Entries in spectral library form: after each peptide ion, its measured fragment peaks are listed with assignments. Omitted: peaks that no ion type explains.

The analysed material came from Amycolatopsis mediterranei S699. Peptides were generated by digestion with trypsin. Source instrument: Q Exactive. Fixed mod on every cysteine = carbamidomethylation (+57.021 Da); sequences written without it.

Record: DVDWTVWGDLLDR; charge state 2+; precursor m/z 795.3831
159.091 | 399 [immonium W]
175.118 | 248 [y1]
187.107 | 336 [a2]
215.102 | 130 [b2]
302.114 | 67 [int DW]
330.129 | 227 [b3]
516.310 | 243 [y4]
599.247 | 86 [b5-H2O]
688.362 | 500 [y6]
874.437 | 999 [y7]
973.508 | 429 [y8]
1074.566 | 394 [y9]
Confidence: 99%

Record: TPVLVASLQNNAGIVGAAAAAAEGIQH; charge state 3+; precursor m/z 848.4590
267.107 | 247 [y2-NH3]
284.133 | 206 [y2]
298.174 | 248 [b3]
299.169 | 208 [int GIQ]
454.238 | 859 [y4]
510.325 | 697 [b5]
565.265 | 216 [y5-H2O]
583.284 | 323 [y5]
654.315 | 928 [y6]
725.350 | 982 [y7]
781.472 | 193 [b8]
796.388 | 999 [y8]
867.426 | 643 [y9]
938.463 | 544 [y10]
1165.581 | 614 [y13]
1265.678 | 564 [b13]
1266.681 | 588 [b13 13C]
Confidence: 99%

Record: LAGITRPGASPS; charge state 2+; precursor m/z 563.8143
86.097 | 999 [immonium L/I]
157.133 | 616 [a2]
185.092 | 44 [y2-H2O]
185.128 | 462 [b2]
203.102 | 608 [y2]
242.149 | 250 [b3]
290.133 | 72 [y3]
515.248 | 128 [y6]
612.386 | 65 [b6]
671.341 | 157 [y7]
772.393 | 598 [y8]
809.502 | 49 [a9]
837.499 | 70 [b9]
896.527 | 183 [a10]
906.514 | 50 [b10-H2O]
924.516 | 348 [b10]
942.497 | 922 [y10]
1013.536 | 282 [y11]
Confidence: 99%

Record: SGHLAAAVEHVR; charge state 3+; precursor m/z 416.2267
102.055 | 254 [immonium E]
110.071 | 999 [immonium H]
115.087 | 105 [int AA-CO]
143.081 | 124 [int AA]
157.133 | 159 [int LA-CO]
175.119 | 521 [y1]
185.128 | 153 [int LA]
195.088 | 86 [int GH]
206.127 | 249 [y3++]
251.150 | 121 [int HL]
261.643 | 112 [y4-H2O++]
264.108 | 137 [b3-H2O]
274.187 | 272 [y2]
282.119 | 437 [b3]
320.182 | 100 [y5++]
395.203 | 133 [b4]
411.245 | 600 [y3]
466.241 | 177 [b5]
522.278 | 181 [y4-H2O]
537.276 | 287 [b6]
540.288 | 757 [y4]
580.318 | 82 [y11++]
608.314 | 334 [b7]
639.356 | 251 [y5]
710.393 | 167 [y6]
781.433 | 87 [y7]
Confidence: 99%